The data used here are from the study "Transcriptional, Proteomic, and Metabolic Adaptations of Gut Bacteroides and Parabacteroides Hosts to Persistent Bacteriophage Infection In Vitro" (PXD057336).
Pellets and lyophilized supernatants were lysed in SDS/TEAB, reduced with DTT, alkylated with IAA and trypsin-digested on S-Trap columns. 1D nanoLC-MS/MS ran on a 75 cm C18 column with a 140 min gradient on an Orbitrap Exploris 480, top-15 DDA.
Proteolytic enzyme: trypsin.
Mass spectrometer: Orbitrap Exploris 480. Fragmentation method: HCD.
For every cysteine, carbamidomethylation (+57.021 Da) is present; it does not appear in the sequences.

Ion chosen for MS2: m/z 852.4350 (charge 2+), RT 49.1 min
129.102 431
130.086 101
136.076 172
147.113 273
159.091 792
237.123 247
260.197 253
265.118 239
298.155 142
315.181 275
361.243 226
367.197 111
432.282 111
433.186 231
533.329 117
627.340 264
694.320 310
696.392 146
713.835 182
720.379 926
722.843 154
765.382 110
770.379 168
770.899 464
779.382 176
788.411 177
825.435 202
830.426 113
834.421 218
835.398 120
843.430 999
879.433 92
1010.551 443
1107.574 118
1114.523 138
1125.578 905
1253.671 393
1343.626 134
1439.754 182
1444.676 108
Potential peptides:
- YTWKDGKEYTATLK (confidence 0.99)
PTMs: none | Elemental formula: C79H118N18O24 | Calculated mass: 1702.8566 Da | Share of listed intensity explained: 90% | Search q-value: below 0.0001 | Measured neutral mass: 1702.855 Da | Residues the ladder does not order: G6-K7
Annotation:
147.113	y1
260.197	y2
361.243	y3
432.282	y4
533.329	y5
696.392	y6
825.435	y7
1010.551	y9
1125.578	y10
1253.671	y11
627.340	y11++
1439.754	y12
720.379	y12++
770.899	y13++
265.118	b2
694.320	b5
879.433	b7
1343.626	b11
1444.676	b12
722.843	b12++
779.382	b13++
129.102	y1-H2O
130.086	y1-NH3
1107.574	y10-H2O
433.186	b3-H2O
713.835	b12-H2O++
770.379	b13-H2O++
237.123	a2
843.430	precursor-H2O++
315.181	internal WK
136.076	immonium Y
159.091	immonium W